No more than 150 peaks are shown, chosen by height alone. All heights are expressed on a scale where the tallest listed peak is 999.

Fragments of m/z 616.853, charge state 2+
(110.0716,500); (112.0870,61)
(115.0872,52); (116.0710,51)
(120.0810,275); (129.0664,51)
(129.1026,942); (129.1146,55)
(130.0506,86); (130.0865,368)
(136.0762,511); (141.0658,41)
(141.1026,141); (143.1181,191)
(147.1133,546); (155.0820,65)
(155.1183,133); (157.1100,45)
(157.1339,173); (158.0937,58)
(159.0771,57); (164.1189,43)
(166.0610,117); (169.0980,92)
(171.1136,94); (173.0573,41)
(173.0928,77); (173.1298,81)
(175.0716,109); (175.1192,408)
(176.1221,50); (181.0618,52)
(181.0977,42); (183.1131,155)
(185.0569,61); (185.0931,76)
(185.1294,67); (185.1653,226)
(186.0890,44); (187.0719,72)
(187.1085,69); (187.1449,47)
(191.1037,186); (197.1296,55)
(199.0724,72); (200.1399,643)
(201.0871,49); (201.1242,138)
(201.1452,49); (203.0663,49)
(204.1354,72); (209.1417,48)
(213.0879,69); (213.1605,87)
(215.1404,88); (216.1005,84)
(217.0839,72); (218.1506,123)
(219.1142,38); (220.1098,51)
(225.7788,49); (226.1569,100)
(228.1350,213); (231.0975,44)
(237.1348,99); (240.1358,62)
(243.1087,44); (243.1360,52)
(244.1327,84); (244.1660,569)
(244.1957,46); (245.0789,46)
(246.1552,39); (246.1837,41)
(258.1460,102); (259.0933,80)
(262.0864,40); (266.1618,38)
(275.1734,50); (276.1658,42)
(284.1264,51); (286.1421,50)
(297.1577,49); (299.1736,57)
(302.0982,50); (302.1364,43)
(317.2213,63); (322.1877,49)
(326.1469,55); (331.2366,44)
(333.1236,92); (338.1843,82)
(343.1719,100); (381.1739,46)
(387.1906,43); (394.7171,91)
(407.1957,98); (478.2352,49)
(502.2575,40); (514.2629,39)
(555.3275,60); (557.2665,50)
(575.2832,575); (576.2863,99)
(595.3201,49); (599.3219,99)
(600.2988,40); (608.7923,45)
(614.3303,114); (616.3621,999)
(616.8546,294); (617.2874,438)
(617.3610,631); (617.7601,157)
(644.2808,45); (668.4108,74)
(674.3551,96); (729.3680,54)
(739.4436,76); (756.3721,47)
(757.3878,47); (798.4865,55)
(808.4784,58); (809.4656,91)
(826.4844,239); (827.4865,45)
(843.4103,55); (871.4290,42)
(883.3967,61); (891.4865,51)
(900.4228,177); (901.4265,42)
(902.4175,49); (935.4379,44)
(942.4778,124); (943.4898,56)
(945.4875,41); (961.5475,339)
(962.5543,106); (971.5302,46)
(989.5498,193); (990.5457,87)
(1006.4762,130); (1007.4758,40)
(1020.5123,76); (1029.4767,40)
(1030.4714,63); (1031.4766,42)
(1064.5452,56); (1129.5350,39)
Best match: RADVLLASYPK
Est. probability: 99%
Modifications: none
Elemental formula: C56H93N15O16
Share of listed intensity explained: 28%
Bonds covered: 7 of 10
Measured neutral mass: 1231.691 Da
Stretches of unproven order: R1-D3, V4-L5
Labelled peaks: [(129.1026, "y1-H2O"), (244.1660, "y2"), (147.1133, "y1"), (136.0762, "imm. Y"), (130.0865, "y1-NH3"), (961.5475, "a9"), (616.8546, "precursor++"), (826.4844, "b8"), (989.5498, "b9"), (962.5543, "a9 iso1"), (343.1719, "b3"), (226.1569, "y2-H2O"), (809.4656, "b8-NH3"), (990.5457, "b9 iso1"), (739.4436, "b7"), (668.4108, "b6"), (112.0870, "imm. R-NH3"), (555.3275, "b5"), (808.4784, "b8-H2O"), (129.1146, "a1"), (798.4865, "a8"), (326.1469, "b3-NH3"), (286.1421, "int. ADV"), (971.5302, "b9-H2O"), (827.4865, "b8 iso1")]

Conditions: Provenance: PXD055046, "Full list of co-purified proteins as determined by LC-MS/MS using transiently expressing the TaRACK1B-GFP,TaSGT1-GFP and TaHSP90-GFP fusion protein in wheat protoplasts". Biological source: Triticum aestivum. Recorded for this sample: material: protoplasts; genotype: transient expression of TaSGT1-GFP; treatment: bait TaSGT1-GFP; time: 16 h after transfection; extract: immunoprecipitation eluate. enzyme=trypsin. Fragmentation: HCD.